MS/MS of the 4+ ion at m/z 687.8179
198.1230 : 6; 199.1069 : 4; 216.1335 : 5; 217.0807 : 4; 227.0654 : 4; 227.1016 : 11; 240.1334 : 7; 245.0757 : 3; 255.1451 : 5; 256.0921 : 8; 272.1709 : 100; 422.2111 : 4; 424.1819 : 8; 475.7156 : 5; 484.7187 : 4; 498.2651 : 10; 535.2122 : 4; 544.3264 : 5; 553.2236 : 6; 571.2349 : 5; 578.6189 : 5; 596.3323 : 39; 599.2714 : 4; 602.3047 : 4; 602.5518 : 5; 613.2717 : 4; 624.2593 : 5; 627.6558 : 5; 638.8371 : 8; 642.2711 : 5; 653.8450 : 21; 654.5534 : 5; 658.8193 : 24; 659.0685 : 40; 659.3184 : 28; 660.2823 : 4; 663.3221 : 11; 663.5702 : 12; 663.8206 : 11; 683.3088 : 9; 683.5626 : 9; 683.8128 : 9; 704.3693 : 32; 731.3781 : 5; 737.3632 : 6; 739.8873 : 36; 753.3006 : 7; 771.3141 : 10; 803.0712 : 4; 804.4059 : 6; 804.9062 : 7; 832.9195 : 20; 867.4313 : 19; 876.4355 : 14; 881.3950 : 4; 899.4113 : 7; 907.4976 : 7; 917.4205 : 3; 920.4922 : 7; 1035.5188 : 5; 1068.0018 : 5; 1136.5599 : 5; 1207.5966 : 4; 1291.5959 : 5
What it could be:
  EDSKEAEKS(+79.97)GEATDGARPQALPEPR | strong, 90%
  EDS(+79.97)KEAEKSGEATDGARPQALPEPR | very weak, 10%
The fragments leave the site open.
PTMs: phosphorylation on S9; Calculated monoisotopic mass: 2747.2399 Da; Matched intensity: 63%; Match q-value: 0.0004; Precursor neutral mass: 2747.242 Da; Residues whose order the peaks leave open: E1-D2, S3-A6, E7-K8, G15-R17, P18-L21, P22-E23, P24-R25
Marked peaks (best match): 198.1230: int(SK-H2O), 199.1069: int(PE-CO), 216.1335: int(SK), 217.0807: a2, 227.0654: b2-H2O, 227.1016: int(PE), 245.0757: b2, 255.1451: y2-NH3, 272.1709: y2, 498.2651: y4, 596.3323: y11++, 642.2711: b6-H2O, 653.8450: y12++, 660.2823: b6, 663.3221: p-H3PO4++++, 663.5702: p-H3PO4++++ 13C, 663.8206: p-H3PO4++++ 13C2, 683.3088: p-H2O++++, 683.5626: p-NH3++++, 683.8128: p-NH3++++ 13C, 704.3693: y13++, 731.3781: y14-NH3++, 739.8873: y14++, 771.3141: b7-H2O, 804.4059: y15++, 804.9062: y15++ 13C, 832.9195: y16++, 867.4313: y17-H3PO4++, 899.4113: b8-H2O, 907.4976: y8, 917.4205: b8

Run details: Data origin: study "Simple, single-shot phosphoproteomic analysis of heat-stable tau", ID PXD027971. Organisms in this study: Macaca mulatta and Rattus norvegicus. The sample: material: dorsolateral prefrontal cortex; time: 19.5 years of age; age group: aged, low tau phosphorylation; extract: heat-stable fraction, TiO2 phosphopeptide enrichment. Proteolysis was carried out with trypsin. Recorded on Q Exactive.